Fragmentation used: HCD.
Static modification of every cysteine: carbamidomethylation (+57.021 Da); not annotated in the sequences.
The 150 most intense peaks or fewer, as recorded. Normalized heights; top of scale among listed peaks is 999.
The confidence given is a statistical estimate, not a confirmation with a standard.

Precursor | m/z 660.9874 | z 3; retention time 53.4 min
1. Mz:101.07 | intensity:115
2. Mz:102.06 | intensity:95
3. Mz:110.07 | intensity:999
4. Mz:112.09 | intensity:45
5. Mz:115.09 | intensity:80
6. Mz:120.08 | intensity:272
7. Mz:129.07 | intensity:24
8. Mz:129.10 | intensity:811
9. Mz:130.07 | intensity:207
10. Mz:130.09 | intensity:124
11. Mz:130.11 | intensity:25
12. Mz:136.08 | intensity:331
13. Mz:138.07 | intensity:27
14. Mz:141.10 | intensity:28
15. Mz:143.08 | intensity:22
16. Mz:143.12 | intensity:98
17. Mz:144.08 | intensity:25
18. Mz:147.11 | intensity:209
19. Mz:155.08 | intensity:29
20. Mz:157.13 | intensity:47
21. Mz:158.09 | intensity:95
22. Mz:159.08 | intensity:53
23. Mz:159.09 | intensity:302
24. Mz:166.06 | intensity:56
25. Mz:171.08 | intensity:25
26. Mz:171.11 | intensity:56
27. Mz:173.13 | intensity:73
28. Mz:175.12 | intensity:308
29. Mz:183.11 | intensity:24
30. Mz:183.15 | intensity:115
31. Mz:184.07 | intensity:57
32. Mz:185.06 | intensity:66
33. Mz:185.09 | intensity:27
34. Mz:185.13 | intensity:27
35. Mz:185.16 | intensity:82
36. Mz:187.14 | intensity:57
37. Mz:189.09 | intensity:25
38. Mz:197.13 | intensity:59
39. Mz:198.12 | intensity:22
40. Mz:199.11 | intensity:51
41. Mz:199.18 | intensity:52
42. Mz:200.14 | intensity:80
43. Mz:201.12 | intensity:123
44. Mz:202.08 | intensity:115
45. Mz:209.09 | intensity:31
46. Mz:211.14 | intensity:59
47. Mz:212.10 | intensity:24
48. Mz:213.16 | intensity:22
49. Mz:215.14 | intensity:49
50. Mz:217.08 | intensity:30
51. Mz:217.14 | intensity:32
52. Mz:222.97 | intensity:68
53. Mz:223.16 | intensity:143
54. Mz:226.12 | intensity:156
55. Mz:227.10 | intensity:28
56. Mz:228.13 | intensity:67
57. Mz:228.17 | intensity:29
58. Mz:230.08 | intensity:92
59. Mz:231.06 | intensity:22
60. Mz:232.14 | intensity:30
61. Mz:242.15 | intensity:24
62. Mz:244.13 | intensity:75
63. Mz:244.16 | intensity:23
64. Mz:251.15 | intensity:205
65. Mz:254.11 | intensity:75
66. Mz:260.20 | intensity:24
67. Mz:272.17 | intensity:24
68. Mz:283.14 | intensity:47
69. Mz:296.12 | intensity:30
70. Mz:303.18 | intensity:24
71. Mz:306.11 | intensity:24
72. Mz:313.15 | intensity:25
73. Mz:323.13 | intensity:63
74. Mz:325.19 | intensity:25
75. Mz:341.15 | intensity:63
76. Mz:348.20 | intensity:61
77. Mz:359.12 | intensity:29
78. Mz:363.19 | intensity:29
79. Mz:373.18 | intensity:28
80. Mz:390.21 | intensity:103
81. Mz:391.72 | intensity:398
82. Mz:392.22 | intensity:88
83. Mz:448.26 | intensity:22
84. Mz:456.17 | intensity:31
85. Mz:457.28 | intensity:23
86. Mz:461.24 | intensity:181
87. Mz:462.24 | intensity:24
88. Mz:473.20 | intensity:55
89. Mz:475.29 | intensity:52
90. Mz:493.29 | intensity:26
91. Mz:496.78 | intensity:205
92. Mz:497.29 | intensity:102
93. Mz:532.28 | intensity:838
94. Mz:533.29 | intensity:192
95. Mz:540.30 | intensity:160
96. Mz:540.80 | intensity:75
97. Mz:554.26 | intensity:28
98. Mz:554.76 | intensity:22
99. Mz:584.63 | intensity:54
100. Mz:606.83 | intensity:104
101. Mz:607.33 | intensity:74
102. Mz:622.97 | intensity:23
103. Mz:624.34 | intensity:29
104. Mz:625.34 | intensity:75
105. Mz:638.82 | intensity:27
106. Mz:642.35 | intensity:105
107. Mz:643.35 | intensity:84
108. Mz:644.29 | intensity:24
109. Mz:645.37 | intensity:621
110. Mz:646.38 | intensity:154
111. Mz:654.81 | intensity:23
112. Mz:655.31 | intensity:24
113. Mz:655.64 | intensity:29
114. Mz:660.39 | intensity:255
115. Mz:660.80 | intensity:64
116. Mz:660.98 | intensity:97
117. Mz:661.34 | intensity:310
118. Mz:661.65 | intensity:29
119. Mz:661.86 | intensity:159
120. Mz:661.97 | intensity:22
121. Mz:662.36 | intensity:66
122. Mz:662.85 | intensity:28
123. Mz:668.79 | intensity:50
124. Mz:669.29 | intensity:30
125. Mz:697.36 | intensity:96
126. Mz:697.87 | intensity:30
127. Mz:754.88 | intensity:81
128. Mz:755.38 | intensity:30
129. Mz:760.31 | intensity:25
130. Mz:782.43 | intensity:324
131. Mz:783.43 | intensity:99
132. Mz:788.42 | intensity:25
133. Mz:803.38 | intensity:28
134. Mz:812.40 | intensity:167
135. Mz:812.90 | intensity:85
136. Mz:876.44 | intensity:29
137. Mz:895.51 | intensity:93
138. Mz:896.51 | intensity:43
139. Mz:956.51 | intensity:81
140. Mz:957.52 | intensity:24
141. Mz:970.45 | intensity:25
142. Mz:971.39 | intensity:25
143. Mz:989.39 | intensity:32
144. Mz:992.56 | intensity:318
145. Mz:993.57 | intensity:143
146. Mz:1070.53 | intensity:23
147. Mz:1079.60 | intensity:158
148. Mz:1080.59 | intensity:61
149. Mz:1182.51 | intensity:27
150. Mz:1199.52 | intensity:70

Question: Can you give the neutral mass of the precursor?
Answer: It is 1979.940 Da, since (m/z − 1.00728) × 3 gives that value.

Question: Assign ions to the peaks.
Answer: imm. H at 110.07 | y6 at 532.28 | y7 at 645.37 | y8^2+ at 391.72 | y8 at 782.43 | y10 at 992.56 | y1 at 175.12 | imm. W at 159.09 | int LH at 251.15 | y10^2+ at 496.78 | y6 13C at 533.29 | y5 at 461.24 | y16^2+ at 812.40 | y11^2+ at 540.30 | y11 at 1079.60 | y7 13C at 646.38 | int LH-CO at 223.16 | y10 13C at 993.57 | int AG-CO at 101.07 | int PL-CO at 183.15 | a2 at 202.08 | y4 at 390.21 | y10^2+ 13C at 497.29 | y8 13C at 783.43 | precursor^3+ at 660.98 | y14^2+ at 697.36 | y1-NH3 at 158.09 | y9 at 895.51 | b2 at 230.08 | y8^2+ 13C at 392.22 | y16^2+ 13C at 812.90 | y15^2+ at 754.88 | int AA-CO at 115.09 | int DK at 244.13 | b11 at 1199.52 | b3-NH3 at 341.15 | int PLH at 348.20 | y11 13C at 1080.59 | int PL at 211.14 | b4 at 473.20 | y17^3+ at 584.63 | int AS at 159.08 | b12^2+ at 668.79 | int IA-CO at 157.13 | imm. R-NH3 at 112.09 | y9 13C at 896.51 | b9 at 989.39 | b4-NH3 at 456.17 | y2 at 232.14 | b12^2+ 13C at 669.29 | y15^2+ 13C at 755.38 | y14^2+ 13C at 697.87 | precursor-NH3^3+ 13C at 655.64 | y17^2+ at 876.44 | y12-H2O^2+ at 624.34 | int DDAG at 359.12 | y4-NH3 at 373.18 | y16-H2O^2+ at 803.38 | b11-NH3 at 1182.51 | int IA at 185.13 | int SP at 185.09 | b9-H2O at 971.39 | b3-NH3^2+ at 171.08 | y5 13C at 462.24 | int AG at 129.07 | y3 at 303.18 | precursor-NH3^3+ at 655.31 | y18^3+ at 622.97 | int AA at 143.08 | int DD at 231.06 | y9^2+ at 448.26

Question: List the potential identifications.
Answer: NDKDDAGWSPLHIAASAGR, very high